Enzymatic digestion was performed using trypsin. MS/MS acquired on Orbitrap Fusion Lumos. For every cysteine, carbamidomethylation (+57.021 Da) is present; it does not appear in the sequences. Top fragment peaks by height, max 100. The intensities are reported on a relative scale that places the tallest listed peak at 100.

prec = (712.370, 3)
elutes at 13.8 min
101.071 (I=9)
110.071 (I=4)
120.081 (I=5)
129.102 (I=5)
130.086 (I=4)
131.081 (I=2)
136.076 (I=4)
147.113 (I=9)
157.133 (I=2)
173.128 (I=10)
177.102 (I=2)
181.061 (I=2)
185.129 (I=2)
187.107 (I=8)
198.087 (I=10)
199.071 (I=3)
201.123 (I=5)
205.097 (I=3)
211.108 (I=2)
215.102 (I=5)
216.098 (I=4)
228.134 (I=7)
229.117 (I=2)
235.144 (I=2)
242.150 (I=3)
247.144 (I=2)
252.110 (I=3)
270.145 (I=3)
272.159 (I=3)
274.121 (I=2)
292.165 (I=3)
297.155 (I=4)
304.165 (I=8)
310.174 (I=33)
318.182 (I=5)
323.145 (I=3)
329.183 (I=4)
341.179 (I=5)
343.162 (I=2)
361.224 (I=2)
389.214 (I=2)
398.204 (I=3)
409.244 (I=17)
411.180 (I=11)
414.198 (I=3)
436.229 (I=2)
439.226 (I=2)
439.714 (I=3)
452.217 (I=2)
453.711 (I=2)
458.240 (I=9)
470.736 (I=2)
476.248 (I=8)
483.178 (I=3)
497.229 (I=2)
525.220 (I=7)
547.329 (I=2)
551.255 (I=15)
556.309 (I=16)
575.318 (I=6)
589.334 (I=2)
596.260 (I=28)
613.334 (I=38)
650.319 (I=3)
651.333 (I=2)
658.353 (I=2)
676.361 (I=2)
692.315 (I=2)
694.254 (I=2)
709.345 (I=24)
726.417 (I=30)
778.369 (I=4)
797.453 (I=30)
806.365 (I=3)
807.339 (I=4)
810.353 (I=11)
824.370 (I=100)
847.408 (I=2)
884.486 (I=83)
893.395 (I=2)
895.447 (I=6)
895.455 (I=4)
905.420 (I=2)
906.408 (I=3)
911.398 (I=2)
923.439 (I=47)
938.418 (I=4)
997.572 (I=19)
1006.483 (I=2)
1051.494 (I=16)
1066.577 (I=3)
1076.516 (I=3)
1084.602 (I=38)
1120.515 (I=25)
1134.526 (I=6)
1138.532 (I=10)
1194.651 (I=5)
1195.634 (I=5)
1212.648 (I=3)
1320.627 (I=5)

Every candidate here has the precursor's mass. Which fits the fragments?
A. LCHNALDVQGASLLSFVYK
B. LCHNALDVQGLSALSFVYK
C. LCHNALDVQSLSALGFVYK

LCHNALDVQSLSALGFVYK, choice C.

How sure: almost certain, 99%
Annotation: 147.113 is y1; 310.174 is y2; 409.244 is y3; 556.309 is y4; 613.334 is y5; 726.417 is y6; 797.453 is y7; 884.486 is y8; 997.572 is y9; 1084.602 is y10; 274.121 is b2; 411.180 is b3; 525.220 is b4; 596.260 is b5; 709.345 is b6; 824.370 is b7; 923.439 is b8; 1051.494 is b9; 1138.532 is b10; 129.102 is y1-H2O; 130.086 is y1-NH3; 292.165 is y2-H2O; 270.145 is y4-NH3 2+; 1194.651 is y11-H2O; 1195.634 is y11-NH3; 692.315 is b6-NH3; 806.365 is b7-H2O; 807.339 is b7-NH3; 905.420 is b8-H2O; 906.408 is b8-NH3; 453.711 is b8-NH3 2+; 1120.515 is b10-H2O; 1320.627 is b12-H2O; 497.229 is a4; 895.447 is a8; 157.133 is internal-AL-CO; 173.128 is internal-SL-CO; 177.102 is internal-GF-CO; 185.129 is internal-AL; 187.107 is internal-DV-CO; 198.087 is internal-QS-H2O; 201.123 is internal-SL; 205.097 is internal-GF; 215.102 is internal-DV; 216.098 is internal-QS; 228.134 is internal-VQ; 229.117 is internal-LD; 242.150 is internal-ALG; 247.144 is internal-FV; 252.110 is internal-HN; 272.159 is internal-LSA; 304.165 is internal-GFV; 318.182 is internal-LGF; 323.145 is internal-HNA; 329.183 is internal-QSL; 343.162 is internal-DVQ; 414.198 is internal-NALD; 436.229 is internal-HNAL; 483.178 is internal-CHNA; 101.071 is imm Q; 110.071 is imm H; 120.081 is imm F; 136.076 is imm Y